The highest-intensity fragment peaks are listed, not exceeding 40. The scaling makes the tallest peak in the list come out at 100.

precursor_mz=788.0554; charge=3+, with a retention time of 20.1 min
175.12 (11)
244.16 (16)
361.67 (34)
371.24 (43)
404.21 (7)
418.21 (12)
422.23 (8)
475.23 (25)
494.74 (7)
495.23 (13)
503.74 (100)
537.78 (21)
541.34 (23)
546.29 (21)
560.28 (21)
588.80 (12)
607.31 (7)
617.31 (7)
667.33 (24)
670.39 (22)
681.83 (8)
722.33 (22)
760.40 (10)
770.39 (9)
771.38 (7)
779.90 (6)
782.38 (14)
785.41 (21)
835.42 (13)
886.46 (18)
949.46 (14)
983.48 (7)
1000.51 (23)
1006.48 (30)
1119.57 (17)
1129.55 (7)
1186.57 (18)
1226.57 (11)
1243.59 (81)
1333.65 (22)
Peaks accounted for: 175.12 [y1] | 361.67 [b7(2+)] | 371.24 [y3] | 404.21 [b4-H2O] | 418.21 [b8(2+)] | 422.23 [b4] | 475.23 [b9(2+)] | 494.74 [b10-H2O(2+)] | 495.23 [b10-NH3(2+)] | 503.74 [b10(2+)] | 541.34 [y5] | 560.28 [b11(2+)] | 588.80 [b12(2+)] | 607.31 [b6] | 617.31 [b13(2+)] | 670.39 [y6] | 681.83 [b14(2+)] | 722.33 [b7] | 782.38 [parent-NH3(3+)] | 785.41 [y7] | 835.42 [b8] | 886.46 [y8] | 949.46 [b9] | 983.48 [y9-NH3] | 1000.51 [y9] | 1006.48 [b10] | 1119.57 [b11] | 1129.55 [y10] | 1186.57 [y11] | 1226.57 [y12-NH3] | 1243.59 [y12]
Sequence: GRHAGQDLNGIGGENTDEGLPVR, confident
Modified residues: none; Theoretical neutral mass: 2361.1421 Da; Error: +0.9 ppm; Matched intensity: 83%; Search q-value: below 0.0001; Source protein: Peptidase M23 (Amuc_0253, B2UME7); Taxon: Akkermansia muciniphila; Neutral mass: 2361.144 Da; Stretches of unproven order: G1-A4, G5-Q6, G19-L20, P21-V22

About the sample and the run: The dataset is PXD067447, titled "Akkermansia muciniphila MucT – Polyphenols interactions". Sample: Akkermansia muciniphila ATCC BAA-835. Recorded for this sample: strain: MucT (ATCC BAA-835); material: cells; medium: basal medium; treatment: vehicle control; time: 12 h. Digestion of the proteins employed trypsin. Instrument: Orbitrap Exploris 480; fragmentation: HCD.